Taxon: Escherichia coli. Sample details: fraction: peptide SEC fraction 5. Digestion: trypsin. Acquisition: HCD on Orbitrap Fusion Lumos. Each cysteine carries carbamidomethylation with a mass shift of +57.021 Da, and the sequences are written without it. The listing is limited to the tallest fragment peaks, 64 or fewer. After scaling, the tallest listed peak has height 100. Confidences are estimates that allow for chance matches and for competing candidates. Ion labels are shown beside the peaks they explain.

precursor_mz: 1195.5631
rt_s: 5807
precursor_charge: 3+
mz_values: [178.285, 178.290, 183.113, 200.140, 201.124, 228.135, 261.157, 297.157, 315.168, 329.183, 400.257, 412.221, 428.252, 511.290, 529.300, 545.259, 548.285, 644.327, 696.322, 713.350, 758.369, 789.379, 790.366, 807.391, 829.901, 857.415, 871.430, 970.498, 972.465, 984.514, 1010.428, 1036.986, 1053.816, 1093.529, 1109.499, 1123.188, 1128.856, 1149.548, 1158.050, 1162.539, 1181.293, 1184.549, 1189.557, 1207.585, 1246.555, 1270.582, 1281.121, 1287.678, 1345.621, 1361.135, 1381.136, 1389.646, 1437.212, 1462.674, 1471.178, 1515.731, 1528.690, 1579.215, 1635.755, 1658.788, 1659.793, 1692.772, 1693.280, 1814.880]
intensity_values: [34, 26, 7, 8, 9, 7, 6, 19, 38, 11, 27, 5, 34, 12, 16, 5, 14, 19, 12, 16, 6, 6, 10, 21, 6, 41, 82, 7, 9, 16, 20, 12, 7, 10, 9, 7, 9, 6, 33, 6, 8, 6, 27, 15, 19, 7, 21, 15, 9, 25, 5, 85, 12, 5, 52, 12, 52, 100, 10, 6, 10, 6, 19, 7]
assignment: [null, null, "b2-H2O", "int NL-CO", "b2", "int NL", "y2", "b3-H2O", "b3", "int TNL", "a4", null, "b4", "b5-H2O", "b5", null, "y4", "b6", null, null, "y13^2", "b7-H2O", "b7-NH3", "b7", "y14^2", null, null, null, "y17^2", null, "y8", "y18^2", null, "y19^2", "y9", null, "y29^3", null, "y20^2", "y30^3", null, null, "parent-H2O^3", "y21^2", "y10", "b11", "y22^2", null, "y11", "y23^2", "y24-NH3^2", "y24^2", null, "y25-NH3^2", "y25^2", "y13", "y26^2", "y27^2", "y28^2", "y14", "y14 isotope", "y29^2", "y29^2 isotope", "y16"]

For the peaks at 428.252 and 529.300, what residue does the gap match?
The match is threonine (T): gap 101.048, residue mass 101.048.

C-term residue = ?
K (lysine).

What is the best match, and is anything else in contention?
VTNLTDYGCFVEIEEGVE[Methyl]GLVHVSEMDWTNK (probable, 90%)